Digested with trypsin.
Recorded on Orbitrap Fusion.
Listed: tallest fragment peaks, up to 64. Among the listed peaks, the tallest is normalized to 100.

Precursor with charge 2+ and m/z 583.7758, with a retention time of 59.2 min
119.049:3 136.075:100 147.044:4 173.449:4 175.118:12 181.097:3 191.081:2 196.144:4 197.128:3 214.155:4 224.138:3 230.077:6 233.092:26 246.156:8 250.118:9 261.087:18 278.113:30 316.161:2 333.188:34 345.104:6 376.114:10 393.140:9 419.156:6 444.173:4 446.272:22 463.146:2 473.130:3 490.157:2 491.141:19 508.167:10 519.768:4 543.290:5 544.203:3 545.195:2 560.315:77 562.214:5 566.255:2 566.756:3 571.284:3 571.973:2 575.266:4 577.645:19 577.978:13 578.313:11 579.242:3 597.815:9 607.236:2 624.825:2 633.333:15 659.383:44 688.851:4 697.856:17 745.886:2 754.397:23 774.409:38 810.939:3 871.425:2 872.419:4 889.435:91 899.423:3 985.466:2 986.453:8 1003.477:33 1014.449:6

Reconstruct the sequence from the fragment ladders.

Since the precursor at m/z 583.7758 has charge 2+, its neutral mass is 1165.537 Da.

The y-ion series, read from the C-terminus, with a start of 19.018 (water plus a proton):
y1 175.118: +156.100 = R
y2 246.156: +71.038 = A
y3 333.188: +87.032 = S
y4 446.272: +113.084 = L/I
y5 560.315: +114.043 = N
y6 659.383: +99.068 = V
y7 774.409: +115.026 = D
y8 889.435: +115.026 = D
y9 1003.477: +114.042 = N
Remainder from the last y ion to MH+: 163.07 = Y

b series, read from the N-terminus, starting from a proton (1.007):
b2 278.113: +277.106 = a gap consistent with N + Y
b3 393.140: +115.027 = D
b4 508.167: +115.027 = D
b5 607.236: +99.069 = V

With a calculated mass of 1165.536 Da, YNDDVNLSAR is the matched peptide. Telling L from I takes more than these masses.

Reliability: 99%
Ion assignments:
m/z 175.118: y1
m/z 246.156: y2
m/z 333.188: y3
m/z 446.272: y4
m/z 560.315: y5
m/z 659.383: y6
m/z 774.409: y7
m/z 889.435: y8
m/z 1003.477: y9
m/z 278.113: b2
m/z 393.140: b3
m/z 508.167: b4
m/z 607.236: b5
m/z 316.161: y3-NH3
m/z 543.290: y5-NH3
m/z 871.425: y8-H2O
m/z 985.466: y9-H2O
m/z 986.453: y9-NH3
m/z 261.087: b2-NH3
m/z 376.114: b3-NH3
m/z 490.157: b4-H2O
m/z 491.141: b4-NH3
m/z 250.118: a2
m/z 579.242: a5
m/z 575.266: p-NH3^2
m/z 230.077: int ND
m/z 345.104: int NDD
m/z 444.173: int NDDV
m/z 136.075: imm. Y